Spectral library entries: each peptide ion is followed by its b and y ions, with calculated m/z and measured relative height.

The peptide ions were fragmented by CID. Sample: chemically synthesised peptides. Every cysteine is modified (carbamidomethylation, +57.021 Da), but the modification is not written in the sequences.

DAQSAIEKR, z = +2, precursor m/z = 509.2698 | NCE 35
175.119: 12 [y1]
187.071: 8 [b2]
273.174: 1 [y4^2]
303.214: 58 [y2]
315.130: 10 [b3]
352.208: 4 [y6^2]
402.162: 5 [b4]
416.238: 27 [y7^2]
432.257: 23 [y3]
451.756: 100 [y8^2]
473.199: 10 [b5]
545.341: 32 [y4]
586.283: 7 [b6]
616.378: 27 [y5]
703.410: 61 [y6]
715.326: 17 [b7]
831.468: 5 [y7]
843.421: 1 [b8]

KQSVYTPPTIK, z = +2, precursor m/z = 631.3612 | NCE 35
257.161: 8 [b2]
260.197: 3 [y2]
278.179: 2 [y5^2]
344.193: 2 [b3]
361.245: 2 [y3]
443.261: 9 [b4]
451.243: 3 [b8^2]
458.297: 5 [y4]
459.768: 2 [y8^2]
555.350: 83 [y5]
558.308: 68 [b10^2]
567.314: 15 [y10^2]
606.325: 13 [b5]
656.398: 36 [y6]
707.372: 26 [b6]
804.425: 2 [b7]
819.461: 59 [y7]
901.478: 2 [b8]
918.529: 22 [y8]
1002.525: 10 [b9]
1005.562: 100 [y9]
1115.609: 24 [b10]
1133.620: 54 [y10]

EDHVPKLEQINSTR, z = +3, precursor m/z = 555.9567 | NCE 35
363.199: 3 [y3]
382.136: 5 [b3]
474.743: 41 [b8^2]
477.242: 15 [y4]
481.204: 10 [b4]
538.772: 8 [b9^2]
544.807: 5 [y9^2]
590.326: 8 [y5]
593.333: 100 [y10^2]
595.314: 3 [b10^2]
642.867: 15 [y11^2]
718.384: 8 [y6]
847.427: 3 [y7]

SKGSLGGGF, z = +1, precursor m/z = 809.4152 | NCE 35
273.156: 4 [b3]
280.129: 6 [y3]
337.151: 26 [y4]
360.188: 7 [b4]
450.235: 34 [y5]
473.272: 68 [b5]
530.293: 47 [b6]
537.267: 18 [y6]
587.315: 68 [b7]
594.288: 81 [y7]
644.336: 100 [b8]
722.383: 10 [y8]

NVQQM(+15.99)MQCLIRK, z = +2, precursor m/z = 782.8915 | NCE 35
303.214: 60 [y2]
342.177: 24 [b3]
416.298: 24 [y3]
470.236: 16 [b4]
474.760: 8 [y7^2]
529.382: 28 [y4]
548.277: 12 [y8^2]
612.307: 40 [y9^2]
617.271: 24 [b5]
676.336: 84 [y10^2]
689.413: 100 [y5]
709.839: 24 [b11^2]
725.870: 52 [y11^2]
748.312: 24 [b6]
817.471: 52 [y6]
876.370: 16 [b7]
948.512: 84 [y7]
1036.401: 12 [b8]
1095.547: 60 [y8]
1149.485: 28 [b9]
1223.606: 64 [y9]
1262.569: 28 [b10]
1351.664: 28 [y10]
1418.670: 12 [b11]

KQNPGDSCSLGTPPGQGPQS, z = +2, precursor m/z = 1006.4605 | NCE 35
371.204: 2 [b3]
388.183: 3 [y4]
573.263: 1 [y6]
640.305: 6 [b6]
670.315: 6 [y7]
671.806: 2 [b13^2]
767.368: 100 [y8]
868.416: 4 [y9]
887.368: 2 [b8]
925.437: 8 [y10]
953.939: 9 [b19^2]
974.400: 2 [b9]
1038.521: 2 [y11]
1087.484: 12 [b10]
1125.553: 2 [y12]
1144.505: 5 [b11]
1245.553: 68 [b12]
1342.606: 2 [b13]
1372.616: 3 [y14]
1624.738: 6 [b16]
1641.717: 4 [y17]
1681.760: 2 [b17]